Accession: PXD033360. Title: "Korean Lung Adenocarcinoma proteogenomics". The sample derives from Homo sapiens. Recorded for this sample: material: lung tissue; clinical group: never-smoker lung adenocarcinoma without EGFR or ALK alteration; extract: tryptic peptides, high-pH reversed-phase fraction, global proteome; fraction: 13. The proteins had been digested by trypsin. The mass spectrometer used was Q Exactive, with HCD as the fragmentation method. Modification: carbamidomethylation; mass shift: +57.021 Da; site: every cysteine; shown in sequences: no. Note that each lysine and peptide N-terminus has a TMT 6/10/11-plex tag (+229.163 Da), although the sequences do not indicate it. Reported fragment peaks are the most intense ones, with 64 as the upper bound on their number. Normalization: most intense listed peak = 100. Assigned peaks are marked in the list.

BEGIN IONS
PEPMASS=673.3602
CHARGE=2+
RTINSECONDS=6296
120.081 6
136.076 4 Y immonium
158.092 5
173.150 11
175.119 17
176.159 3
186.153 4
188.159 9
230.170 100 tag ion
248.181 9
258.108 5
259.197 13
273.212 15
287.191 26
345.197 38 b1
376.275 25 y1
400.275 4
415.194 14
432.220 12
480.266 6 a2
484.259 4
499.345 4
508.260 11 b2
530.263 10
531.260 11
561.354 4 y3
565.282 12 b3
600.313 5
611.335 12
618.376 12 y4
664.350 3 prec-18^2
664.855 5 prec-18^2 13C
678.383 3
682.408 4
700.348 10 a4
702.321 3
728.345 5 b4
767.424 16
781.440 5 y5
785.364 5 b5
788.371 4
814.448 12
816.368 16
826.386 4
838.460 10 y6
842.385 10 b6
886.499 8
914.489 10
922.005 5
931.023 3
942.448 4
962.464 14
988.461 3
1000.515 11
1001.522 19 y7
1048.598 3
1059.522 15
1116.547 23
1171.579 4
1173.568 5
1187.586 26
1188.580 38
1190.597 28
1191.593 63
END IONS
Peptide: DYGYGGQK [99%]
Modified residues: only the fixed ones
Calculated mass: 1344.7080 Da
Matched intensity: 35%
Backbone bonds with an ion: 7 of 7
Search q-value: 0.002
Source protein: Far upstream element-binding protein 1 (FUBP1, Q96AE4)
Taxon: Homo sapiens
Precursor neutral mass: 1344.706 Da
Peptide ends: one end was not made by the enzyme